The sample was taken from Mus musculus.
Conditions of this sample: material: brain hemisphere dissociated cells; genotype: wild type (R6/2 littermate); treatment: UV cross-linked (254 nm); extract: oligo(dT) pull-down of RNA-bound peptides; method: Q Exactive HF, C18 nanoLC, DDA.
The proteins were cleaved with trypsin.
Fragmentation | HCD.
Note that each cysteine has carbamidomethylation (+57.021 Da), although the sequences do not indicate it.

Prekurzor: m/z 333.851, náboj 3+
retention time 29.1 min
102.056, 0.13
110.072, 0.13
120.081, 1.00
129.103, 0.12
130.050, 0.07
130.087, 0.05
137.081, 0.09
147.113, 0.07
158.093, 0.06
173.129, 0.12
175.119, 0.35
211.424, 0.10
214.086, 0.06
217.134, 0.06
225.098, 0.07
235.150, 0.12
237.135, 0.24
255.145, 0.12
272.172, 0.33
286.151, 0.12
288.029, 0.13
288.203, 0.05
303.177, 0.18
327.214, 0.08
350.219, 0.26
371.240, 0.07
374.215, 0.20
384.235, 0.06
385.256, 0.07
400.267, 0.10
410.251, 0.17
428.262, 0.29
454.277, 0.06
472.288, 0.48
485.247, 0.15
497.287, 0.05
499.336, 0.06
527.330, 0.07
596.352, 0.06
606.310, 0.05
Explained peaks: 175.119: y1 | 303.177: y2 | 374.215: y3 | 237.135: b2 | 350.219: b3 | 497.287: b4 | 158.093: y1-NH3 | 286.151: y2-NH3 | 485.247: y4-H2O | 102.056: Imm-E | 110.072: Imm-H | 120.081: Imm-F
Suggested sequence: VHLFEAQR [99%]
Formula: C45H70N14O12 | Monoisotopic mass: 998.5298 Da | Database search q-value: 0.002 | Protein match: Roquin-2 (Rc3h2, P0C090) | Residues: 876-883 | Organism: Mus musculus | Observed mass: 998.531 Da | Order not fixed by the main ion series: V1-H2